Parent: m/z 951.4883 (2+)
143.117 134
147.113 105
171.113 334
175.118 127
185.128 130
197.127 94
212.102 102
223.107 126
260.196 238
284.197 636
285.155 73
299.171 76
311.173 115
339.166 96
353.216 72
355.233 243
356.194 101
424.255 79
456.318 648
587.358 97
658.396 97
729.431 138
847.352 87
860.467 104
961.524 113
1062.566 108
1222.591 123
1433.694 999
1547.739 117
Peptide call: GIIANPNC(+57.02)TTMAAMPVLK, 0.99
PTMs: carbamidomethylation on C8
Chemical formula: C81H140N22O24S3
Matched intensity: 84%
Backbone bonds with an ion: 14 of 17
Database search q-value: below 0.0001
Precursor neutral mass: 1900.962 Da
Stretches of unproven order: G1-I2, P6-N7, P15-V16
Peak assignments: 147.113 is y1, 260.196 is y2, 456.318 is y4, 587.358 is y5, 658.396 is y6, 729.431 is y7, 860.467 is y8, 961.524 is y9, 1062.566 is y10, 1222.591 is y11, 1433.694 is y13, 1547.739 is y14, 171.113 is b2, 284.197 is b3, 355.233 is b4, 143.117 is a2, 185.128 is IA internal, 197.127 is PV internal, 212.102 is NP internal, 299.171 is IAN internal

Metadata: The sample comes from Microbacterium sp. Recorded for this sample: strain: HG3. The proteins had been digested by trypsin. For these measurements the instrument was Q Exactive HF.